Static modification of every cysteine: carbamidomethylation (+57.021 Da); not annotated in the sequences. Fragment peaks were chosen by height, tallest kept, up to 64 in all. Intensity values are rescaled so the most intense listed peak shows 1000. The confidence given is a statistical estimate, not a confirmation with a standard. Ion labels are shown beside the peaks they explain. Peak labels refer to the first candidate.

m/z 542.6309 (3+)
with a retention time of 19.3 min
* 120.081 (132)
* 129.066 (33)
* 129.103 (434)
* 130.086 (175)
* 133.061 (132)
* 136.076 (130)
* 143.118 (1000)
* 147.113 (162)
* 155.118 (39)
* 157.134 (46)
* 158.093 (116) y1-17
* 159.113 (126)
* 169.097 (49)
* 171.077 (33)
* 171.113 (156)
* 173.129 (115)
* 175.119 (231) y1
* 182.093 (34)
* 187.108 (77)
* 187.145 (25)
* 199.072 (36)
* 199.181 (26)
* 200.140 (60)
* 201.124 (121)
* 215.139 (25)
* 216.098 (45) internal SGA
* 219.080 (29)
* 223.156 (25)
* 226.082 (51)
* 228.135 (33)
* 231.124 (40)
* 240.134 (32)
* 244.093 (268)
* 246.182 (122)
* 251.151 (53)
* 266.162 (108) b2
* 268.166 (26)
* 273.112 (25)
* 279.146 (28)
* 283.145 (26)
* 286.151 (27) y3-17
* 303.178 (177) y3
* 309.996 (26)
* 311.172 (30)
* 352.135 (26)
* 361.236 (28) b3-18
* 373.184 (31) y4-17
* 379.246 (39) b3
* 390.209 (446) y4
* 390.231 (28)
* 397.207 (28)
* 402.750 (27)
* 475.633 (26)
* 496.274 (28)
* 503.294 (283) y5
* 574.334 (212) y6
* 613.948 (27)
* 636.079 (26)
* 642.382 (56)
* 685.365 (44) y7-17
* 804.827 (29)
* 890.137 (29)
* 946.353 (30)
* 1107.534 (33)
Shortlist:
  KHILSVMDQAISGAR (confidence 0.99)
PTMs: none | Elemental formula: C69H120N22O21S | Theoretical neutral mass: 1624.8719 Da | Precursor mass error: -0.6 ppm | Share of listed intensity explained: 29% | Backbone bonds with an ion: 7 of 14 | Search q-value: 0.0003 | From protein: Polyribonucleotide nucleotidyltransferase (pnp, A0ABR9Z6Z0) | Location: 532-546 | Species: Vibrio anguillarum | Stretches of unproven order: K1-H2, L4-Q9, G13-A14

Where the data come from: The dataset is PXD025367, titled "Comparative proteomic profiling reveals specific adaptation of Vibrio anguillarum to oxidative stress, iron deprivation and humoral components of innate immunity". The sample derives from Vibrio anguillarum. Cleaved with trypsin. Acquired on Q Exactive with HCD.